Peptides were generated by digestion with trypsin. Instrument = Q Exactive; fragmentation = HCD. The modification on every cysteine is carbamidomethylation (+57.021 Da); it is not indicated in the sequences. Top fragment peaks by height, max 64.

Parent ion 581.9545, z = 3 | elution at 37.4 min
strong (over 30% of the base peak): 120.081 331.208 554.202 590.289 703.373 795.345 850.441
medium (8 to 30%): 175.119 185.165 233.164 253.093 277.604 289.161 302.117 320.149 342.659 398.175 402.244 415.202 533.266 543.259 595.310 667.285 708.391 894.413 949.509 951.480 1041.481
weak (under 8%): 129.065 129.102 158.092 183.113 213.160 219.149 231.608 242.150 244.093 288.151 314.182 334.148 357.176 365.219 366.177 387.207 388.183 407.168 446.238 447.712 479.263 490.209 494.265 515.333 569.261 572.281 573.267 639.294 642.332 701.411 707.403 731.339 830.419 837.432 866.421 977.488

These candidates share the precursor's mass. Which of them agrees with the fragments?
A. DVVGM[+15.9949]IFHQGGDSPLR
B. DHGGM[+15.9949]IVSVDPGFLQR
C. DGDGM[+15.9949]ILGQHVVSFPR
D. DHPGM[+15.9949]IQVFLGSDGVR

D = DHPGM[+15.9949]IQVFLGSDGVR. b and y ions that find a matching peak: 1 for A, 2 for B, 1 for C and 19 for D.

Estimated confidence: confident, 99%
Identified fragments:
120.08  imm. F
158.09  y1-NH3
175.12  y1
242.15  internal IQ
253.09  b2
277.60  b5++
302.12  internal PGM[+15.9949]
314.18  y3-NH3
331.21  y3
334.15  b6++
398.18  b7++
407.17  b4
415.20  internal PGM[+15.9949]I
446.24  y4
447.71  b8++
533.27  y5
543.26  internal PGM[+15.9949]IQ
554.20  b5
572.28  y6-H2O
573.27  y6-NH3
590.29  y6
639.29  a6
642.33  internal PGM[+15.9949]IQV
667.29  b6
703.37  y7
795.35  b7
830.42  b8-CH4SO
850.44  y8
866.42  a8
894.41  b8
949.51  y9
977.49  b9-CH4SO
1041.48  b9